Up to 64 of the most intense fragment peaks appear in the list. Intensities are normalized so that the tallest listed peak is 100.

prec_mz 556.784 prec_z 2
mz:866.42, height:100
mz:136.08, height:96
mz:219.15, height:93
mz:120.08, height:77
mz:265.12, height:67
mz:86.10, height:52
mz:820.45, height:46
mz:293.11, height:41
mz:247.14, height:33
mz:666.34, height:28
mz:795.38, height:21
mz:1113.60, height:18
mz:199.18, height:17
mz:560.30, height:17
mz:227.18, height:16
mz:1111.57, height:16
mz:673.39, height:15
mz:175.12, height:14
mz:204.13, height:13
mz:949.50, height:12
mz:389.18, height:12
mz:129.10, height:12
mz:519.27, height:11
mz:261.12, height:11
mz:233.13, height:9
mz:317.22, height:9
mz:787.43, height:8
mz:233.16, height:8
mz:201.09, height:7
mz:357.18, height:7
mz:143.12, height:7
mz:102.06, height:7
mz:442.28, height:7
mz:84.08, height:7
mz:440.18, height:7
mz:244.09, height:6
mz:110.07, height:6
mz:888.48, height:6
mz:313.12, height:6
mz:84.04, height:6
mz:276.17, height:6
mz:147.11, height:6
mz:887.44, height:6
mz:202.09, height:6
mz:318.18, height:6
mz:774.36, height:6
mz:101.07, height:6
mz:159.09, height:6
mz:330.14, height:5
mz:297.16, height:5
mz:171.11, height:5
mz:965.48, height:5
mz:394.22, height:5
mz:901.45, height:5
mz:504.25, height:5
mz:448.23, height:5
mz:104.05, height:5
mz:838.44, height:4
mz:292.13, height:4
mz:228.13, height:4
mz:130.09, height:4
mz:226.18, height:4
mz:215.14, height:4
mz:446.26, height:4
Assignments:
147.11	y1
204.13	y2
317.22	y3
446.26	y4
560.30	y5
673.39	y6
820.45	y7
949.50	y8
293.11	b2
440.18	b3
129.10	y1-H2O
130.09	y1-NH3
265.12	a2
143.12	int LG-CO
171.11	int LG
228.13	int LN
244.09	int NE
357.18	int LNE
504.25	int EFLN
84.04	imm. E-H2O
84.08	imm. K-NH3
86.10	imm. L/I
102.06	imm. E
120.08	imm. F
136.08	imm. Y
Plausible peptides:
1. YEFLNELGK | confident
Monoisotopic mass: 1111.5550 Da
Cleavages seen: 8 of 8
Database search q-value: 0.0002

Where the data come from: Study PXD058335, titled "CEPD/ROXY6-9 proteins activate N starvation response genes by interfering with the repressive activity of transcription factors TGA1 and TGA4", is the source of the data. The sample was sourced from Arabidopsis thaliana. Proximity labeling (TurboID) was used to identify proteins near the glutaredoxin-like protein ROXY9/CEPD in Arabidopsis roots, to understand how CEPDs activate nitrogen starvation response genes through TGA1/TGA4 transcription factors. Roots from UBQ10:HA2-TurboID-ROXY9 lines (cepd quadruple mutant background) and a UBQ10:HA2-TurboID control line, grown under full-nutrition or full-to-low nitrogen transfer regimes, were biotin-labeled in 4 independent experiments. Conditions of this sample: strain: Col-0; material: root; treatment: biotin 150 µM, 1 h; extract: streptavidin pull-down of biotinylated proteins. Protein digestion was performed with trypsin. Spectra were acquired on Q Exactive HF. Peaks come from MaxQuant's processed lists, in which most multiply charged fragments are given as 1+.